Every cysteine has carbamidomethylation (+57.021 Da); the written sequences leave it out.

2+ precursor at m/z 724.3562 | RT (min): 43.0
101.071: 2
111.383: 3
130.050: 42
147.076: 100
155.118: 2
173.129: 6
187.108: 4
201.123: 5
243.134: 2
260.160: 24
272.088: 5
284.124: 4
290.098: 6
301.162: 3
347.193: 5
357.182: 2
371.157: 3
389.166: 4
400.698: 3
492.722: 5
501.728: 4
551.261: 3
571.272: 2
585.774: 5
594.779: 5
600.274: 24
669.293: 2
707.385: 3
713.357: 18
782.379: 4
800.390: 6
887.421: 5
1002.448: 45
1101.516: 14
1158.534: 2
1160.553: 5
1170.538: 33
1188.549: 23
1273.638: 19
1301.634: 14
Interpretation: GRSPSDISSDVSIQ
Confidence in the match: confident, 99%
PTMs: none; Mass error: +1.9 ppm; Share of listed intensity explained: 96%; Cleavages seen: 9 of 13; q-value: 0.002; Measured neutral mass: 1446.698 Da; Order not fixed by the main ion series: G1-S3, P4-D6
What each peak is:
101.071 immonium Q
130.050 y1-NH3
147.076 y1
173.129 internal IS-CO
187.108 internal VS
201.123 internal IS
243.134 y2-NH3
260.160 y2
272.088 internal SSD-H2O
290.098 internal SSD
301.162 b3
347.193 y3
357.182 b7++
389.166 internal SSDV
400.698 b8++
492.722 b10-H2O++
501.728 b10++
551.261 b11++
585.774 b12-H2O++
594.779 b12++
600.274 b6
713.357 b7
782.379 b8-H2O
800.390 b8
887.421 b9
1002.448 b10
1101.516 b11
1160.553 a12
1170.538 b12-H2O
1188.549 b12
1273.638 a13
1301.634 b13

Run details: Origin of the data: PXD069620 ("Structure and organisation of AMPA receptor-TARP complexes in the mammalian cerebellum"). The specimen is from Sus scrofa domesticus. Conditions of this sample: material: cerebellar synaptosome AMPA receptor complexes; treatment: GluA4 nanobody (Nb74) pull-down. Proteins were proteolysed with trypsin. Peptides were fragmented with HCD and the spectra were recorded on Q Exactive Plus.